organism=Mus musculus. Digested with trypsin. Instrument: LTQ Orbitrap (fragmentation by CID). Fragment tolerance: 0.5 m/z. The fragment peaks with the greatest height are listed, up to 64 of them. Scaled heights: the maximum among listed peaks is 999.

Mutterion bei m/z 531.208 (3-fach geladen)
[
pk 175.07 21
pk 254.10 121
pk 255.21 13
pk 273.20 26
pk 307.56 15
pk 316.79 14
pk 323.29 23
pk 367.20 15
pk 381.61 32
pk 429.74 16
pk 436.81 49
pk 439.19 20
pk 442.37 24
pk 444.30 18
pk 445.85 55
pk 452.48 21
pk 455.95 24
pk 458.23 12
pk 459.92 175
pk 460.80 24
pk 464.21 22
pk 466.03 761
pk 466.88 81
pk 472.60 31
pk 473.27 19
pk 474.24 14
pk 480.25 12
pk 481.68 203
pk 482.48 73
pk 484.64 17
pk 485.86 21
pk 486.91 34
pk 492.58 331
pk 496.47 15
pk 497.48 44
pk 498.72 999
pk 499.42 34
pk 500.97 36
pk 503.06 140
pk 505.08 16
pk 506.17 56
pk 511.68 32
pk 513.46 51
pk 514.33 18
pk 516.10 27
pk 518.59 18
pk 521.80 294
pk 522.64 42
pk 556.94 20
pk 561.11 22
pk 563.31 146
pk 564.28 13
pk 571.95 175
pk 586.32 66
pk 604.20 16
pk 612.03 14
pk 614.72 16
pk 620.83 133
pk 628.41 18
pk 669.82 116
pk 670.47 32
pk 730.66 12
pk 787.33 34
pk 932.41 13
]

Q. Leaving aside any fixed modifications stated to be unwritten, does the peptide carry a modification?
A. Yes, namely phosphorylation on S3 and phosphorylation on S4.

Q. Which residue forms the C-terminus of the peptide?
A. R = arginine.

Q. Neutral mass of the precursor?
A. 1590.602 Da, obtained as 3 × (m/z − 1.00728).

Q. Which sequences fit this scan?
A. RPS(ph)S(ph)GGEEEEKAR
Confidence: 0.98

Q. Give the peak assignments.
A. y1 (175.07), b2 (254.10), y7^2 (445.85), precursor-98^3 (498.72), y9^2 or y4 (503.06), y10^2 (586.32), b6-98 (604.20), y11-98^2 (620.83), y11^2 (669.82)

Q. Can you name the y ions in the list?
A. y1, y7, y10 and y11.

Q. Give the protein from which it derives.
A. Cell cycle and apoptosis regulator protein 2 (Ccar2, Q8VDP4), residues 623 to 635.

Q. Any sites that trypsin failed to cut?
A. missed=1; after K11.